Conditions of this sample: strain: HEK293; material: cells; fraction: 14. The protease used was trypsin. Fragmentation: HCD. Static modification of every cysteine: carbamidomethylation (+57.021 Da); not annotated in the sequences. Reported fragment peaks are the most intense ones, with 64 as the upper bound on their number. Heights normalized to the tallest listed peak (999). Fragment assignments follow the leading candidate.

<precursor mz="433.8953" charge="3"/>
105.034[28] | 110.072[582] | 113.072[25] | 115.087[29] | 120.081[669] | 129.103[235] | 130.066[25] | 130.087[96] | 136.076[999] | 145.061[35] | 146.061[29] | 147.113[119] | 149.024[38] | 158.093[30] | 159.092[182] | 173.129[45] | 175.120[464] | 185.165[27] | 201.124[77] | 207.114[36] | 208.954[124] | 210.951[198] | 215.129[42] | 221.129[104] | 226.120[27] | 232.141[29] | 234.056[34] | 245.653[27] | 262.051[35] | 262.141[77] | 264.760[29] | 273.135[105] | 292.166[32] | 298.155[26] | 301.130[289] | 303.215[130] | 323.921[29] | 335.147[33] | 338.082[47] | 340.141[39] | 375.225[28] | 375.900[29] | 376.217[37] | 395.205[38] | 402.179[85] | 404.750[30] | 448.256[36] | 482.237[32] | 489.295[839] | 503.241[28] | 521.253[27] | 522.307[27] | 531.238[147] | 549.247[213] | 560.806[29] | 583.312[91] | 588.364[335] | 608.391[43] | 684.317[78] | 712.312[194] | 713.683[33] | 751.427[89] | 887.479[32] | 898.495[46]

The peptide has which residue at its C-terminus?
Arginine, written R.

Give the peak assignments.
175.120  y1 +R
303.215  y2 +K
489.295  y3 +W
588.364  y4 +V
751.427  y5 +Y
376.217  y5^2
898.495  y6 +F
301.130  b2 +HY
402.179  b3 +T
549.247  b4 +F
712.312  b5 +Y
158.093  y1-17
531.238  b4-18
273.135  a2
521.253  a4
684.317  a5
110.072  imm(H)
120.081  imm(F)
136.076  imm(Y)
159.092  imm(W)

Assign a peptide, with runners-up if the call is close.
* HYTFYVWKR (0.99)